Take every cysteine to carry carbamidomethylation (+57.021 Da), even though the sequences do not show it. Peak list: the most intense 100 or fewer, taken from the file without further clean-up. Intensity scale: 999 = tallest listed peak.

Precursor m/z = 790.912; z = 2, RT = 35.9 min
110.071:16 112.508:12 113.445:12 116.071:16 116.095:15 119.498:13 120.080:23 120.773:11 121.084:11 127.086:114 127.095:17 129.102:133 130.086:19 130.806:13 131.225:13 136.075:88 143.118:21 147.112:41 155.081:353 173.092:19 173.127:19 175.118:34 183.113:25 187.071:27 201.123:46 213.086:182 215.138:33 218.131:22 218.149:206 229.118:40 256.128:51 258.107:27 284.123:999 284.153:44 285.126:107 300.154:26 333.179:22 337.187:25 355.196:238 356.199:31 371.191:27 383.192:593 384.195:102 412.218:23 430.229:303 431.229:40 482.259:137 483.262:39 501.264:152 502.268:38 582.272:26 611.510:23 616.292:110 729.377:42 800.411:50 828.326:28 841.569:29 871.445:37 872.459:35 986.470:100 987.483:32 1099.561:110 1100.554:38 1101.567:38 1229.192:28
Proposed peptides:
1) (+26.02)-AGEVVIDAAIDAPDAK (confidence 90%)
PTMs: an acetaldehyde adduct on the N-terminus | Calculated monoisotopic mass: 1579.8094 Da
Assigned peaks:
* 127.09 = a2
* 129.10 = y1-H2O
* 130.09 = y1-NH3
* 147.11 = y1
* 155.08 = b2
* 187.07 = internal GE
* 201.12 = y2-NH3
* 213.09 = internal PD
* 218.15 = y2
* 229.12 = internal EV
* 256.13 = a3
* 258.11 = internal DAA
* 284.12 = b3
* 285.13 = b3 isotope
* 300.15 = internal IDA
* 333.18 = y3
* 355.20 = a4
* 356.20 = a4 isotope
* 371.19 = internal IDAA
* 383.19 = b4
* 384.20 = b4 isotope
* 412.22 = y4-H2O
* 430.23 = y4
* 431.23 = y4 isotope
* 482.26 = b5
* 483.26 = b5 isotope
* 501.26 = y5
* 502.27 = y5 isotope
* 616.29 = y6
* 729.38 = y7
* 800.41 = y8
* 871.45 = y9
* 986.47 = y10
* 1099.56 = y11

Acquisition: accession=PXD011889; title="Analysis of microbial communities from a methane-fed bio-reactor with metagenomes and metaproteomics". Experimental condition: organism: bioreactor microbial community (Methylocystis, Pseudoxanthomonas, Meiothermus); treatment: methane with selenate as electron acceptor. For digestion, trypsin was used. Acquisition details: instrument Q Exactive Plus, fragmentation HCD.